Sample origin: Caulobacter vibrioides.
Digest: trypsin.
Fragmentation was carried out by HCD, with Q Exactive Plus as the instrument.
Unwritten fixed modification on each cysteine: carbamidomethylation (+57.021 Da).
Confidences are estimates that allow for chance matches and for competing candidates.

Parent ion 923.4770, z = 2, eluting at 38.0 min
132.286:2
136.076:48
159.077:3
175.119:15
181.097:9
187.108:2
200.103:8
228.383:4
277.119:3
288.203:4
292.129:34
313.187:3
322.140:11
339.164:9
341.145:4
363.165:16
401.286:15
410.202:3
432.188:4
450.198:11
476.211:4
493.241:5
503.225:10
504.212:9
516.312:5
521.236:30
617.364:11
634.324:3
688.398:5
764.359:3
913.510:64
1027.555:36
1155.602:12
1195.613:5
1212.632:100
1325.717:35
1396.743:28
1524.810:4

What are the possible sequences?
SAYQAIGQNPQATDLIR (99%)

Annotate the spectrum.
1212.632 y11
913.510 y8
136.076 immonium Y
1027.555 y9
1325.717 y12
292.129 int. YQ
521.236 b5
1396.743 y13
363.165 int. AYQ
175.119 y1
401.286 y3
1155.602 y10
450.198 b4
617.364 y5
322.140 b3
503.225 b5-H2O
504.212 b5-NH3
200.103 int. QA
516.312 y4
1195.613 y11-NH3
688.398 y6
493.241 a5
432.188 b4-H2O
288.203 y2
1524.810 y14
159.077 b2
313.187 int. QAI
634.324 b6

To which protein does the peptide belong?
Soluble lytic murein transglycosylase SdpA (sdpA, A0A0H3C7P1), residues 161 to 177.

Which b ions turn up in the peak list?
b2, b3, b4, b5 and b6.

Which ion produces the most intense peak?
Ion: y11. m/z: 1212.632. Corresponds to the last 11 residues (GQNPQATDLIR), charge 1+.

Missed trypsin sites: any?
No, none.